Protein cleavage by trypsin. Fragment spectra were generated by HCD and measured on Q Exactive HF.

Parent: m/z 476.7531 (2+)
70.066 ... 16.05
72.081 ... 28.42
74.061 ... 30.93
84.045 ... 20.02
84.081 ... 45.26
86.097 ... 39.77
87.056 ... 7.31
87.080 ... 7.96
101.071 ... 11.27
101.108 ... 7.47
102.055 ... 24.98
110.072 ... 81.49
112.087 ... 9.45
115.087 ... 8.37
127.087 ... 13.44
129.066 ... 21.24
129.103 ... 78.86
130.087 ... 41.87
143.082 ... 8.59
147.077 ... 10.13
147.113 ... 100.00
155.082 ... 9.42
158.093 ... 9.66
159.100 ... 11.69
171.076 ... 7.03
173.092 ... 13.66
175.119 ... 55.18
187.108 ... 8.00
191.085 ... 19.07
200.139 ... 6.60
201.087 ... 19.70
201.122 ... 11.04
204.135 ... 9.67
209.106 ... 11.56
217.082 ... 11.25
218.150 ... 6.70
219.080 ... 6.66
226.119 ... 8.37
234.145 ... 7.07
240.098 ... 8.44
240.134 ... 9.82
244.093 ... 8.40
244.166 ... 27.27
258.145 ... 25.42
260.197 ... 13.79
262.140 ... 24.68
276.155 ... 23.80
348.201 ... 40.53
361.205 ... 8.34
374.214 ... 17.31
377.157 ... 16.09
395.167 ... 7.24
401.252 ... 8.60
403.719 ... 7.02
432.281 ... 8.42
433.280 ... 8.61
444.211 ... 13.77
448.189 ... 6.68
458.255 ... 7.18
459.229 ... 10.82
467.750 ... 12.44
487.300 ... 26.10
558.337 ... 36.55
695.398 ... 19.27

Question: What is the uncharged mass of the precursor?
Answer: 951.492 Da, i.e. (m/z − 1.00728) × 2.

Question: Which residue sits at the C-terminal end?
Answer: Arginine, symbol R.

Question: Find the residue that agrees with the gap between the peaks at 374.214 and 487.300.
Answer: A gap of 113.086 fits leucine or isoleucine (L/I), residue mass 113.084.

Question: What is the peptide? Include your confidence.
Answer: EQHALAQR - almost certain

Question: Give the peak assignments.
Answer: y1 +R 175.119, y3 +AQ 374.214, y4 +L 487.300, y5 +A 558.337, y6 +H 695.398, y6 2+ 348.201, b3 +EQH 395.167, y1-NH3 158.093, y7-NH3 2+ 403.719, b2-H2O 240.098, b3-H2O 377.157, b4-H2O 448.189, a1 102.055, p-H2O 2+ 467.750, imm E-H2O 84.045, imm L/I 86.097, imm Q 101.071, imm H 110.072, imm R-NH3 112.087

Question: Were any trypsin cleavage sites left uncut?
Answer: No missed sites.

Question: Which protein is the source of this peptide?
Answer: HECT-type E3 ubiquitin transferase (eel-1, U4PBY0, Caenorhabditis elegans), residues 157 to 164.